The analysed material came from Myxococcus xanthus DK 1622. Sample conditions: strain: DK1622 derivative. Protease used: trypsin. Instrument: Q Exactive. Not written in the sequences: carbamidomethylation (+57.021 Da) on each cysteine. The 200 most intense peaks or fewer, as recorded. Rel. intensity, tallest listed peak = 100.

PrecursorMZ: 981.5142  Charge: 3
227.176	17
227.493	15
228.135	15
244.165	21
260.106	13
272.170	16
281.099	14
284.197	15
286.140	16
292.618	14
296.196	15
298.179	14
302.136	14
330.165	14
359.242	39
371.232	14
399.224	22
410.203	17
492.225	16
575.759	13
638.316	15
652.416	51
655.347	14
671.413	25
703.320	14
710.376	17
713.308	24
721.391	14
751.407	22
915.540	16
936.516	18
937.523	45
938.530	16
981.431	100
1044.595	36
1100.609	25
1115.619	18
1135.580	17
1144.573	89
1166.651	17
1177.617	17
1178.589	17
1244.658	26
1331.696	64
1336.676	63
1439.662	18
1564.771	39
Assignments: y3 (359.242), y6 (671.413), y8 (915.540), y9 (1044.595), y10 (1115.619), y11 (1244.658), y12 (1331.696), b8-H2O (713.308), a3 (228.135), int(SPT) (286.140)
Suggested sequence: ASPTDTSAPVTITQIQSEAELMQALAIR (prob. 0.90)
PTMs: none
Formula: C125H212N34O45S
Matched intensity: 24%
Bonds covered: 7 of 27
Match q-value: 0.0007
Protein: Acetyltransferase, GNAT family (MXAN_3054, Q1D7W1)
Protein's organism: Myxococcus xanthus
Residues whose order the peaks leave open: A1-Q16, L21-M22, Q23-L25, A26-R28